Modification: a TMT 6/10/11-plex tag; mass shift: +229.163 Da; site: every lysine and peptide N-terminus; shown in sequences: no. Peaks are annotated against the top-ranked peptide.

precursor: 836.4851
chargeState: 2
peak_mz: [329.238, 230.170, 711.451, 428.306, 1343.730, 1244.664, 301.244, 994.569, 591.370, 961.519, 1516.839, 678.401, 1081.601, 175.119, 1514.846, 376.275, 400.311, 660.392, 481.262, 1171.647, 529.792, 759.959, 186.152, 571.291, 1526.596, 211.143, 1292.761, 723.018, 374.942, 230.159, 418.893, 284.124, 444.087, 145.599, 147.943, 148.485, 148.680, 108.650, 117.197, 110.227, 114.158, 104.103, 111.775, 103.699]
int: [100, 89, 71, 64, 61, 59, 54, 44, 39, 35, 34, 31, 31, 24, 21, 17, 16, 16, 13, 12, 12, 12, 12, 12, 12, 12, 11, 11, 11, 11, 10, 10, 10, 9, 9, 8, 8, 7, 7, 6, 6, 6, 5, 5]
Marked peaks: 175.119 y1 | 711.451 y7 | 994.569 y10 | 1081.601 y11 | 1244.664 y12 | 1343.730 y13 | 329.238 b1 | 428.306 b2 | 591.370 b3 | 678.401 b4 | 961.519 b7 | 1171.647 b9 | 660.392 b4-H2O | 301.244 a1 | 400.311 a2 | 211.143 int PL | 284.124 int PGE | 230.170 intact tag
Interpretation: VVYSPGEPLVGAVR, probability 99%
Monoisotopic mass: 1670.9558 Da
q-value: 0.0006
Residues whose order the peaks leave open: P5-E7, P8-L9, V10-V13

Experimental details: Sample source (organism): Canis lupus familiaris. Recorded for this sample: strain: MDCK-II. The peptides come from proteins digested with trypsin. MS/MS acquired on Orbitrap Fusion Lumos.